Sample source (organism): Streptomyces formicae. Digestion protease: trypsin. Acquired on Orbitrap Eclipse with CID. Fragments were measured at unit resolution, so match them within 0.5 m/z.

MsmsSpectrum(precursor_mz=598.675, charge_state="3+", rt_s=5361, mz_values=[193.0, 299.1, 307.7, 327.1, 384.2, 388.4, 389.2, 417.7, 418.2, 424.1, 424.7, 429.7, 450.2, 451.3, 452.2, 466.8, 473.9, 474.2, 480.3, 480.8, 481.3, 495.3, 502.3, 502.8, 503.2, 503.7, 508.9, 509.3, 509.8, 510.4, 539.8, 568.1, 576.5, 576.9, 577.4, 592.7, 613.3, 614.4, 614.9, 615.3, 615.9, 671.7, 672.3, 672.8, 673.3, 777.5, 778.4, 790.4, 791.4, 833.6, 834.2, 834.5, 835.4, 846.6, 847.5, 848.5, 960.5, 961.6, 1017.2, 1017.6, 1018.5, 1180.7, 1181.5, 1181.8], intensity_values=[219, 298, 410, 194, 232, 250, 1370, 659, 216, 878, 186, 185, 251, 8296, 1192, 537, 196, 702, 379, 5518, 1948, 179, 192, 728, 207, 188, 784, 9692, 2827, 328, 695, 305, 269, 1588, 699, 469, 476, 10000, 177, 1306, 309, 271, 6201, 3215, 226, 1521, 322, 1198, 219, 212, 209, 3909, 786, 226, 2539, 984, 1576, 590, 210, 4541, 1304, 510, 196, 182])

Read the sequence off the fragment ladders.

The 3+ precursor ion, m/z 598.675, has neutral mass 1793.003 Da.

In the y series, reading runs from the C-terminus and begins at water plus a proton (19.018):
y1 451.3: +432.3 = K(+304.21)
y2 614.4: +163.1 = Y
y3 777.5: +163.1 = Y
y4 834.5: +57.0 = G
Gap between the last y ion and the whole peptide (MH+): 959.5 = an unresolved gap

b series read N-terminus first; origin at a proton (1.007):
b? 790.4: +789.4 = an unresolved gap
b? 847.5: +57.1 = G
b? 960.5: +113.0 = L/I
b? 1017.6: +57.1 = G
b? 1180.7: +163.1 = Y
Step from the last b ion to MH+ less water: 595.3 = possibly K(+304.21) + Y

The steps fix {789.4}GLGYYK(tmtpro), where a mass stands for residues that they leave open. Each L may be isoleucine.

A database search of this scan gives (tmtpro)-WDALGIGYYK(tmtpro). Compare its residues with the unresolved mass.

The gap of 789.4 is (tmtpro)-WDAL, calculated 789.435.
The peptide's calculated mass is 1793.001 Da.

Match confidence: 0.99
Interpreted peaks: 451.3 (y1) | 614.4 (y2) | 307.7 (y2++) | 777.5 (y3) | 389.2 (y3++) | 834.5 (y4) | 417.7 (y4++) | 502.8 (y6++) | 790.4 (b4) | 847.5 (b5) | 424.1 (b5++) | 960.5 (b6) | 480.8 (b6++) | 1017.6 (b7) | 509.3 (b7++) | 1180.7 (b8) | 672.3 (b9++) | 452.2 (y1 M+1) | 778.4 (y3 M+1) | 791.4 (b4 M+1) | 835.4 (y4 M+1) | 848.5 (b5 M+1) | 961.6 (b6 M+1) | 1018.5 (b7 M+1) | 1181.5 (b8 M+1)